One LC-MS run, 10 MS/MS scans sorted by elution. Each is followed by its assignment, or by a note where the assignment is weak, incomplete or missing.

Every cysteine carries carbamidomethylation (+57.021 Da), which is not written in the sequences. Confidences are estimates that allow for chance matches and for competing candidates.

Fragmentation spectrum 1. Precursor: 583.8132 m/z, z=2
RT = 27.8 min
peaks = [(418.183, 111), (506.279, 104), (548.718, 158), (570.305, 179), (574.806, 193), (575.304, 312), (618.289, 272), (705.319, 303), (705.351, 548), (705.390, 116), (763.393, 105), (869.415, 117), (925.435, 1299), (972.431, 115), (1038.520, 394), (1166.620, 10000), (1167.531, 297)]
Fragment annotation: 705.351 [y7], 925.435 [y9], 1038.520 [y10], 763.393 [b7], 574.806 [precursor-H2O^2], 575.304 [precursor-NH3^2], 1166.620 [precursor]
Proposed sequence: KLGYAETGTAR, probability 0.90
Calculated mass: 1165.6091 Da; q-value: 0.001; Residues whose order the peaks leave open: G3-Y4, A5-T7, G8-R11

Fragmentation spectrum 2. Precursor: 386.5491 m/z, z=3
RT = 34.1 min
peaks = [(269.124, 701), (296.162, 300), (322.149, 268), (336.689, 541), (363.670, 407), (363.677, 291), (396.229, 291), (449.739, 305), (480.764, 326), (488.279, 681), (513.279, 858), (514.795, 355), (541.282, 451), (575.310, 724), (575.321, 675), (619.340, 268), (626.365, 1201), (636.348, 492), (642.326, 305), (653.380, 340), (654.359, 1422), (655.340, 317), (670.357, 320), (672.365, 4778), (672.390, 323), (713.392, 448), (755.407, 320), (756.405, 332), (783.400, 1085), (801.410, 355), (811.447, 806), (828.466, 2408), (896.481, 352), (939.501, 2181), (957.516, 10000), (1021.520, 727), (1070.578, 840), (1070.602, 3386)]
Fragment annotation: 488.279 [y4], 575.310 [y5], 672.365 [y6], 336.689 [y6^2], 828.466 [y7], 957.516 [y8], 1070.602 [y9], 670.357 [b6], 654.359 [y6-H2O], 655.340 [y6-NH3], 811.447 [y7-NH3], 939.501 [y8-H2O]
Proposed sequence: SLERPSAIER, probability 0.99
Calculated mass: 1156.6200 Da; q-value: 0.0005; Residues whose order the peaks leave open: A7-R10

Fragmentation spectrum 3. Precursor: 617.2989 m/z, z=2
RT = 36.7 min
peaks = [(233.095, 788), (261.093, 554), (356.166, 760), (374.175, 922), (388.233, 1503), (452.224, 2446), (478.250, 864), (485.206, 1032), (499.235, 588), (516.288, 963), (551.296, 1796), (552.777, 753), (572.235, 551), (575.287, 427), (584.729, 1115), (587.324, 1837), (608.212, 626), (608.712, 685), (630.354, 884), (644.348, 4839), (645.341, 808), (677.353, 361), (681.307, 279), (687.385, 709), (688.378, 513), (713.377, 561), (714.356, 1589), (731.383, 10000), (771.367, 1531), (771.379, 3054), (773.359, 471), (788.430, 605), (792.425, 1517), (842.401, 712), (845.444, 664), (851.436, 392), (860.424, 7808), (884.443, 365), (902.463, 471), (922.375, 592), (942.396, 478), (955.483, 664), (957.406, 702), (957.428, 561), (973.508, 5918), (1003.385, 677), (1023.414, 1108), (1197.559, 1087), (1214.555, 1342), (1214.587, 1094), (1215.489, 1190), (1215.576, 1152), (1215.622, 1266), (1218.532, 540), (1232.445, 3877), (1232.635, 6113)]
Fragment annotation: 388.233 [y3], 516.288 [y4], 587.324 [y5], 644.348 [y6], 731.383 [y7], 860.424 [y8], 973.508 [y9], 552.777 [y10^2], 261.093 [b2], 374.175 [b3], 713.377 [y7-H2O], 714.356 [y7-NH3], 842.401 [y8-H2O], 955.483 [y9-H2O], 478.250 [y9-H2O^2], 356.166 [b3-H2O], 485.206 [b4-H2O], 572.235 [b5-H2O], 942.396 [b9-H2O], 233.095 [a2]
Proposed sequence: EMLESGAQNVR, probability 0.99
Calculated mass: 1232.5819 Da; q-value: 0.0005; Residues whose order the peaks leave open: N9-R11

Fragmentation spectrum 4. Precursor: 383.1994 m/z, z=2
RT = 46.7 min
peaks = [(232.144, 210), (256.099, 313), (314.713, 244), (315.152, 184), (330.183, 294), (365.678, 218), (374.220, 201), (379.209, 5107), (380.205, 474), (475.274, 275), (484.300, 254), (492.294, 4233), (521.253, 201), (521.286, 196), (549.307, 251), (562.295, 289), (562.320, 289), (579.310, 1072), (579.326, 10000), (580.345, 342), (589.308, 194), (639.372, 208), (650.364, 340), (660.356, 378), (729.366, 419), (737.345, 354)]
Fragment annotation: 379.209 [y3], 492.294 [y4], 579.326 [y5], 650.364 [y6], 562.295 [y5-NH3]
Proposed sequence: DASLFGR, probability 0.99
Calculated mass: 764.3817 Da; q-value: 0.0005; Residues whose order the peaks leave open: F5-R7

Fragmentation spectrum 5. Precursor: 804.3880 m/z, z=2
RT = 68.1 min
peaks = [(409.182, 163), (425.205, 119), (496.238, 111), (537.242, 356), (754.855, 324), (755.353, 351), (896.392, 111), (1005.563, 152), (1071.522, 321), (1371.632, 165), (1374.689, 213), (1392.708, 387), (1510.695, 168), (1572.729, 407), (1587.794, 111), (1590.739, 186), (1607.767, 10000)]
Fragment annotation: 1071.522 [y9], 1371.632 [y12], 754.855 [y13^2], 409.182 [b4], 537.242 [b5], 896.392 [b8], 1607.767 [precursor], 755.353 [y13^2 13C]
Proposed sequence: VHGDQPFDYIGFGR, probability 0.90
Calculated mass: 1606.7528 Da; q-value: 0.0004; Residues whose order the peaks leave open: G3-D4, P6-D8, Y9-R14

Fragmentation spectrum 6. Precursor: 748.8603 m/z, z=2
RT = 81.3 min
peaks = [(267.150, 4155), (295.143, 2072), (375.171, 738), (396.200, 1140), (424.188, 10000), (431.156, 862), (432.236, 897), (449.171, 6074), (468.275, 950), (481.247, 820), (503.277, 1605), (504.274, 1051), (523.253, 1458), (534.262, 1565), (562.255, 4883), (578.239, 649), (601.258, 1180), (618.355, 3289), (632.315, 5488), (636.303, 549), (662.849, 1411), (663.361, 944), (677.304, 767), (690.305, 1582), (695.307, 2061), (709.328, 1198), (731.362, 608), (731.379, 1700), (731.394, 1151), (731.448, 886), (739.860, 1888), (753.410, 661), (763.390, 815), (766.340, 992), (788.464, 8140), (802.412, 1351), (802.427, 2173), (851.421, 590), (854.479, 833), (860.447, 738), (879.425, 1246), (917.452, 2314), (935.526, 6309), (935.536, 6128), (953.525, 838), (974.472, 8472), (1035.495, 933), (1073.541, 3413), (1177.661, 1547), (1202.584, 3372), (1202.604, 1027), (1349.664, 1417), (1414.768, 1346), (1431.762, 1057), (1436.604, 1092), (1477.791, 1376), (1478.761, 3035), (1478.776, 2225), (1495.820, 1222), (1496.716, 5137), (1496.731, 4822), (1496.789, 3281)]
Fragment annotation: 432.236 [y3], 503.277 [y4], 632.315 [y5], 731.379 [y6], 802.427 [y7], 917.452 [y8], 974.472 [y9], 1073.541 [y10], 1202.584 [y11], 1349.664 [y12], 295.143 [b2], 424.188 [b3], 523.253 [b4], 695.307 [b6], 766.340 [b7], 677.304 [b6-H2O], 267.150 [a2], 739.860 [precursor-H2O^2], 1496.716 [precursor]
Proposed sequence: FFEVGDAVEAAWR, probability 0.99
Calculated mass: 1495.7096 Da; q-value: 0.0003; Residues whose order the peaks leave open: A11-R13
Likely interfering peptide: ATM[Oxidation]EIFGLTTQLR, charge 2, m/z 748.89; its peaks: 449.171 [b4], 562.255 [b5], 618.355 [y5], 709.328 [b6], 731.448 [y6], 788.464 [y7], 879.425 [b8], 935.536 [y8], 1177.661 [y10]

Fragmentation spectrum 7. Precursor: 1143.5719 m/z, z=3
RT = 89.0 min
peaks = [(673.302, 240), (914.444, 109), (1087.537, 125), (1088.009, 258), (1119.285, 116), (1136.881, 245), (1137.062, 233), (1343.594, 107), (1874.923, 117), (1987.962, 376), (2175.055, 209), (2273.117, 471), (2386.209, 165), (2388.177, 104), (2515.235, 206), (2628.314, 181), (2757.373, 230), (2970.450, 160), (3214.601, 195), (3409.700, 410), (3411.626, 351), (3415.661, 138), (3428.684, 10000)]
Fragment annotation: 1987.962 [y18], 1087.537 [y19^2], 2273.117 [y20], 1137.062 [y20^2], 2386.209 [y21], 2515.235 [y22], 2628.314 [y23], 2970.450 [y26], 673.302 [b6], 914.444 [b8], 3428.684 [precursor]
Proposed sequence: SEEIDVQLEIVWNPVDSTSSQQQAELNNKK, probability 0.90
Calculated mass: 3427.6743 Da; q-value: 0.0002; Residues whose order the peaks leave open: S1-I4, D5-V6, N13-K30

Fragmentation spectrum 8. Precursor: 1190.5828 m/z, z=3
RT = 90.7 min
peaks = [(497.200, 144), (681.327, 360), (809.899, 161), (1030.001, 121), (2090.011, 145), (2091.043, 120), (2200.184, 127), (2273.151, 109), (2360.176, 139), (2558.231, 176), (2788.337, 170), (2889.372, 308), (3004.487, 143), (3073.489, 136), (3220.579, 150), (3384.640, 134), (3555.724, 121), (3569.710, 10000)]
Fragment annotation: 1030.001 [y18^2], 2273.151 [y20], 2360.176 [y21], 2788.337 [y25], 2889.372 [y26], 3073.489 [y28], 3220.579 [y29], 497.200 [b4], 681.327 [b6], 3569.710 [precursor]
Proposed sequence: ADYFALTDNAQSTLGGDLVEQDEFLLRPGEER, probability 0.60

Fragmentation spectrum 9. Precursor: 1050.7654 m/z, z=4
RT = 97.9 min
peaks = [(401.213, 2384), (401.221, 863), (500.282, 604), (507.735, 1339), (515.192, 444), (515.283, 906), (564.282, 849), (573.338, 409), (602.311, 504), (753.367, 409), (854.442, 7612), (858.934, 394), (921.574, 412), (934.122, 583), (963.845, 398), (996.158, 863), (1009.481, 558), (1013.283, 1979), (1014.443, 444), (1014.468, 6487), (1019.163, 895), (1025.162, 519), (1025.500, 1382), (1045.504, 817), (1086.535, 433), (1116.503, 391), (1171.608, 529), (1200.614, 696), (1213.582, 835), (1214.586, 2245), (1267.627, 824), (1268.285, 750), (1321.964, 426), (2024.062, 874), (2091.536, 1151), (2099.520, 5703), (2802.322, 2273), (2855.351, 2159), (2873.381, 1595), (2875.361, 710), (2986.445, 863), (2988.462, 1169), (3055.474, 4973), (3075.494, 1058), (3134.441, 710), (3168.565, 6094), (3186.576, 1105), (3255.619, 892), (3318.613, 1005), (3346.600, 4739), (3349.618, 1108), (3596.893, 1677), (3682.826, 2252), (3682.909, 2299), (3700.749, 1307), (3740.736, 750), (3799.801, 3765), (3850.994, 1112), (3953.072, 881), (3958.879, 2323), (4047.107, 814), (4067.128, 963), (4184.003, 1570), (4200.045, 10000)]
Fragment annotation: 401.213 [y3], 500.282 [y4], 854.442 [y7], 1014.468 [y8], 507.735 [y8^2], 564.282 [y9^2], 1214.586 [y10], 3740.736 [y33], 3958.879 [y35], 573.338 [b5], 2802.322 [b25], 2873.381 [b26], 2986.445 [b27], 996.158 [b27^3], 1025.162 [b28^3], 3186.576 [b29], 3346.600 [b30], 3700.749 [b33], 3799.801 [b34], 2855.351 [b26-H2O], 3055.474 [b28-H2O], 3168.565 [b29-H2O], 3318.613 [a30], 4200.045 [precursor], 515.192 [internal CPEQ], 1025.500 [b28^3 13C]
Proposed sequence: LQAFLDADDLHEEALDYVATHGYLTALSICPEQVPER, probability 0.90
Calculated mass: 4199.0157 Da; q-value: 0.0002; Residues whose order the peaks leave open: L1-Q2, A3-F4, D6-T25, P31-Q33, P35-R37

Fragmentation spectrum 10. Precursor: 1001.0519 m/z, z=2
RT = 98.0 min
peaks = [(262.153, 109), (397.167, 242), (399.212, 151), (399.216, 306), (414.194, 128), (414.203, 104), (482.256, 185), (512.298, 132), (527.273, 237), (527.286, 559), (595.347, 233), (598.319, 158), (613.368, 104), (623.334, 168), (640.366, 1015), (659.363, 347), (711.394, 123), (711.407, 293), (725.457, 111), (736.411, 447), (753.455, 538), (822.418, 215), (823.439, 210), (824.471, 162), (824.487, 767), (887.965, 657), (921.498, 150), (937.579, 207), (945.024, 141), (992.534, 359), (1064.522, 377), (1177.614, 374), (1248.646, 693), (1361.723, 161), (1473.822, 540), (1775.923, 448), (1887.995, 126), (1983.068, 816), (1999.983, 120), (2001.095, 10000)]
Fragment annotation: 262.153 [y2], 399.212 [y3], 512.298 [y4], 659.363 [y5], 822.418 [y6], 1064.522 [y8], 1177.614 [y9], 1248.646 [y10], 1361.723 [y11], 887.965 [y15^2], 1887.995 [y16], 527.286 [b5], 640.366 [b6], 753.455 [b7], 824.487 [b8], 937.579 [b9], 623.334 [b6-NH3], 736.411 [b7-NH3], 725.457 [a7], 992.534 [precursor-NH3^2], 2001.095 [precursor]
Proposed sequence: ILGNELIAINQYFLHSR, probability 0.99
Calculated mass: 2000.0843 Da; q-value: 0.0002; Residues whose order the peaks leave open: G3-E5, N10-Q11, S16-R17

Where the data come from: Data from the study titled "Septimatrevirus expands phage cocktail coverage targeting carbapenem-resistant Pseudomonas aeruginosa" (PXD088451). The proteins had been digested by trypsin. The data come from timsTOF HT.